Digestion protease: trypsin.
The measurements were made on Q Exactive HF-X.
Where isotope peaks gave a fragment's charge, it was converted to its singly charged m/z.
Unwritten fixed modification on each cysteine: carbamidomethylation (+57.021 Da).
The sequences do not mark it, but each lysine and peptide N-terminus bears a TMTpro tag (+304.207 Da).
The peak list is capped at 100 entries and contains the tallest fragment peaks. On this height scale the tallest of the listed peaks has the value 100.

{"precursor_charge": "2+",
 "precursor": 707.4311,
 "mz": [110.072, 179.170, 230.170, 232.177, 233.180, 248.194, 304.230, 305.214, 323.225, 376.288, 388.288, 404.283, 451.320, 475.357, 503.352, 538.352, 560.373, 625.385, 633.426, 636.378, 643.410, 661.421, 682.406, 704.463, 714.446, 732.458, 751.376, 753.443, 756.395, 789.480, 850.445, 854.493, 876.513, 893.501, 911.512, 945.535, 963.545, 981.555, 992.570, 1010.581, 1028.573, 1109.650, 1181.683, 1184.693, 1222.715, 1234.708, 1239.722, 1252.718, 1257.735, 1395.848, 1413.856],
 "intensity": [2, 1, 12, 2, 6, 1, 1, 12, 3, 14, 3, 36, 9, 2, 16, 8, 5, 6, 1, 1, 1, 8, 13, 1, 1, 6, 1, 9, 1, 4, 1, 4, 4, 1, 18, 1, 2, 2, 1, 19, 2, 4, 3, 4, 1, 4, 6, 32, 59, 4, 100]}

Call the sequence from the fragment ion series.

Converting the precursor at m/z 707.4311 (2+) to neutral mass gives 1412.848 Da.

y series, C-terminal residue first, counted from water plus a proton (19.018):
y1 451.320: +432.302 = K(+304.21)
y2 538.352: +87.032 = S
y3 625.385: +87.033 = S
y4 682.406: +57.021 = G
y5 753.443: +71.037 = A
y6 854.493: +101.050 = T
y7 911.512: +57.019 = G
y8 1010.581: +99.069 = V
Final y -> MH+: 403.27 = V with the terminal +304.21

Here is the b series, read from the N-terminus and starting from a proton (1.007):
b1 404.283: +403.276 = V with the terminal +304.21
b2 503.352: +99.069 = V
b3 560.373: +57.021 = G
b4 661.421: +101.048 = T
b5 732.458: +71.037 = A
b6 789.480: +57.022 = G
b7 876.513: +87.033 = S
b8 963.545: +87.032 = S
What is left from the last b ion to MH+ less water: 432.30 = K(+304.21)

The spectrum is assigned to VVGTAGSSK, calculated mass 1412.848 Da.

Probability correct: 99%
Assignments:
prec	1413.856
b_1	404.283
y_8	1010.581
y_7	911.512
b_2	503.352
a_1	376.288
y_4	682.406
whole tag	305.214
y_1	451.320
y_5	753.443
b_4	661.421
y_2	538.352
b_5	732.458
y_3	625.385
b_3	560.373
b_6	789.480
y_6	854.493
b_7	876.513
b_8	963.545
a_2	475.357
a_4	633.426
b_5-H2O	714.446
y_8-H2O	992.570
y_7-H2O	893.501
a_5	704.463
b_8-H2O	945.535
b_4-H2O	643.410